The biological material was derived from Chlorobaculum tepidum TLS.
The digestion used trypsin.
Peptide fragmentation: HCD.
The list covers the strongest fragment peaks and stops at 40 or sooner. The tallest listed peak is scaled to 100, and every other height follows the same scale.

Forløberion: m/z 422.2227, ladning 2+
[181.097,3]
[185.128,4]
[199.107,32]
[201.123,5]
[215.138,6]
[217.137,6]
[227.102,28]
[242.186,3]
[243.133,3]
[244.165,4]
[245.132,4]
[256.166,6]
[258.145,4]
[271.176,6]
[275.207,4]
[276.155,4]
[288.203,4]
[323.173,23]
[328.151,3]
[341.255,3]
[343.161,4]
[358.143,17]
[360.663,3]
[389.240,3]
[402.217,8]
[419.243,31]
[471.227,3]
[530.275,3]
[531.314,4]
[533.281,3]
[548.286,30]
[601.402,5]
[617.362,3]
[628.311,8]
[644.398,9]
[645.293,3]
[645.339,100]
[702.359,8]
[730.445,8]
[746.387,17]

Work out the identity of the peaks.
b2-H2O 181.097, b2 199.107, int MI-CO 217.137, int PE 227.102, int MI 245.132, y2-NH3 271.176, y2 288.203, y5^2+ 323.173, int TPE 328.151, int PEM 358.143, y3-NH3 402.217, y3 419.243, int PEMI 471.227, y4-H2O 530.275, y4 548.286, y5-NH3 628.311, y5 645.339, y6 746.387

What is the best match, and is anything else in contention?
PTPEMIR [0.99]

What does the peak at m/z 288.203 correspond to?
The ion at m/z 288.203 is y2, corresponding to the last 2 residues (IR), charge 1+.

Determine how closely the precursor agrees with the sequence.
A theoretical m/z of 422.2233 puts the error at -1.4 ppm.